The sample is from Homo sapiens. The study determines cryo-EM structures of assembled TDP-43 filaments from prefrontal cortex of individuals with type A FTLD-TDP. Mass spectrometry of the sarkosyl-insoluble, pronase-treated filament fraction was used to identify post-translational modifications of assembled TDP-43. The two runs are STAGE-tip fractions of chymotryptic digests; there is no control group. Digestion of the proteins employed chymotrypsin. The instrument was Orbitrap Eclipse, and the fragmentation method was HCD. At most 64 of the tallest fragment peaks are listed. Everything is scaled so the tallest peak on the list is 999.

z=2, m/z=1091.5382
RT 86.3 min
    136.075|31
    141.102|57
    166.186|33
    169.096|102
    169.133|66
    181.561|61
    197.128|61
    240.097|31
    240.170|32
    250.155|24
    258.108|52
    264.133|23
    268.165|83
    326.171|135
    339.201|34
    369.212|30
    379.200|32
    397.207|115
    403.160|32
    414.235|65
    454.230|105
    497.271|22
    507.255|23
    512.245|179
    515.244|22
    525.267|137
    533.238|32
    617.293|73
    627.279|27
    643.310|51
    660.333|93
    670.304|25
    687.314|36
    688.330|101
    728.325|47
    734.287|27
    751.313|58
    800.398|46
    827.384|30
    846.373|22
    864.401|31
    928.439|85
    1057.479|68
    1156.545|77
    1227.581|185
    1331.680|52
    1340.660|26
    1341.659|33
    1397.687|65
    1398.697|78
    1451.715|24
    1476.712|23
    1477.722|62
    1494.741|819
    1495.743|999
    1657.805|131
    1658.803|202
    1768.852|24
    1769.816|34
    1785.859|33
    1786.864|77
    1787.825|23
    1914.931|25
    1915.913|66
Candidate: APVEQYPGIAVETVTDSSRY (confidence 99%)
PTMs: none
Chemical formula: C96H148N24O34
Calculated monoisotopic mass: 2181.0590 Da
Mass error: +1.3 ppm
Intensity explained: 84%
Bond coverage: 15 of 19
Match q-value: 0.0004
Organism: Homo sapiens
Measured neutral mass: 2181.062 Da
Order not shown by the fragments: A1-P2, S17-Y20
Matched peaks: 1495.74 y14 isotope; 1494.74 y14; 1658.80 y15 isotope; 1227.58 y11; 512.25 y4; 525.27 b5; 326.17 internal-PVE; 1657.81 y15; 397.21 b4; 454.23 internal-PVEQ; 169.10 b2; 688.33 b6; 660.33 a6; 928.44 y8; 268.17 b3; 1398.70 y13 isotope; 1156.55 y10; 617.29 internal-PVEQY; 1057.48 y9; 169.13 internal-PV-CO; 1397.69 y13; 1477.72 y14-NH3; 197.13 internal-PV; 141.10 a2; 258.11 internal-EQ; 728.33 y6; 339.20 internal-PGIA; 1785.86 y16; 1341.66 y12 isotope; 379.20 b4-H2O; 240.17 a3; 240.10 internal-EQ-H2O; 136.08 immonium Y; 369.21 a4; 827.38 y7; 627.28 y5; 1340.66 y12; 250.16 b3-H2O; 1768.85 y16-NH3; 507.26 b5-H2O; 497.27 a5